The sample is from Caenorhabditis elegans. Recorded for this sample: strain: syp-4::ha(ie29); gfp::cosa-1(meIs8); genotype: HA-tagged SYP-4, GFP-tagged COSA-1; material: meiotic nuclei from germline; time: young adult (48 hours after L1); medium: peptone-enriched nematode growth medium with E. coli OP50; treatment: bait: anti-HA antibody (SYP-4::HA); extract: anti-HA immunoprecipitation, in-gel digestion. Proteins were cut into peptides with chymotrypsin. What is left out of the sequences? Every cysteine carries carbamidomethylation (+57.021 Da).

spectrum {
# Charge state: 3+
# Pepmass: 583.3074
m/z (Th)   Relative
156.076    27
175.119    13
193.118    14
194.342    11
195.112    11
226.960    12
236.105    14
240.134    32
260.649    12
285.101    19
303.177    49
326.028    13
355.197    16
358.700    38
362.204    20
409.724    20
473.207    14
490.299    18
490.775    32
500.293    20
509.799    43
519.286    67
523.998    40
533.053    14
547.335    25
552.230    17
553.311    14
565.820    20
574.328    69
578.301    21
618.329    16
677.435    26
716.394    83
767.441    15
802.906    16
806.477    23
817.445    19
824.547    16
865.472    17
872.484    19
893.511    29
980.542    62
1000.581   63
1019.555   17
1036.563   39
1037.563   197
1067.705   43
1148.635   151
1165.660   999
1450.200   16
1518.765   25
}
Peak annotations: 362.204 y3 +SQK, 490.299 y4 +K, 716.394 y6 +PE, 358.700 y6^2+, 817.445 y7 +T, 1518.765 y13
Shortlist:
#1 TKEKSVEETPEKSQK | fairly confident
Formula: C73H126N20O29; Calculated monoisotopic mass: 1746.9000 Da; Backbone bonds with an ion: 5 of 14; Measured neutral mass: 1746.900 Da